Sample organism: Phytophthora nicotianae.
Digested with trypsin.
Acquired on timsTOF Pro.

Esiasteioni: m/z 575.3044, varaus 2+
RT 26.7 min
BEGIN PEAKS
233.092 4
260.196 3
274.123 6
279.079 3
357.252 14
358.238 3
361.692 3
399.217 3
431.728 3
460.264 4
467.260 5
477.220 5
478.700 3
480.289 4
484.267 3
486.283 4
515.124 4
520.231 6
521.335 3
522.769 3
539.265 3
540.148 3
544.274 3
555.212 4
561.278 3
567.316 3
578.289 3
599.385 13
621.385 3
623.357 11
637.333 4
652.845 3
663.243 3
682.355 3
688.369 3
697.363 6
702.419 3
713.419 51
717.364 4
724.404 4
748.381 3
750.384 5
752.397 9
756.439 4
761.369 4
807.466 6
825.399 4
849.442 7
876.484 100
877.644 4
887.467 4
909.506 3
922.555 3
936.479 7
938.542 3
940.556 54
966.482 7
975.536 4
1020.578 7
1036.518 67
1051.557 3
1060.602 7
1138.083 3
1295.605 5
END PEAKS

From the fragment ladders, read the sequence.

Converting the precursor at m/z 575.3044 (2+) to neutral mass gives 1148.594 Da.

Reading the y ions from the C-terminus, with water plus a proton (19.018) as the start:
y2 260.196: +241.178 = a gap that may be K + L/I (this step gives no order)
y3 357.252: +97.056 = P
y4 486.283: +129.031 = E
y5 599.385: +113.102 = L/I
y6 713.419: +114.034 = N
y7 876.484: +163.065 = Y
y8 1036.518: +160.034 = C(+57.02)
Difference between MH+ and the last y ion: 113.08 = L/I

Combined: LC(+57.02)YNLEP<gap 241.178>. These steps give only the mass of each gap. L is written for L/I.

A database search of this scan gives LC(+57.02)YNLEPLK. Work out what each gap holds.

- LK: calculated 241.179, observed 241.178
The whole peptide comes to 1148.590 Da, against 1148.594 measured.

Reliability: 0.99
Annotation: y2 = 260.196, b2 = 274.123, y3 = 357.252, y4 = 486.283, y5 = 599.385, y6 = 713.419, y7 = 876.484, y8 = 1036.518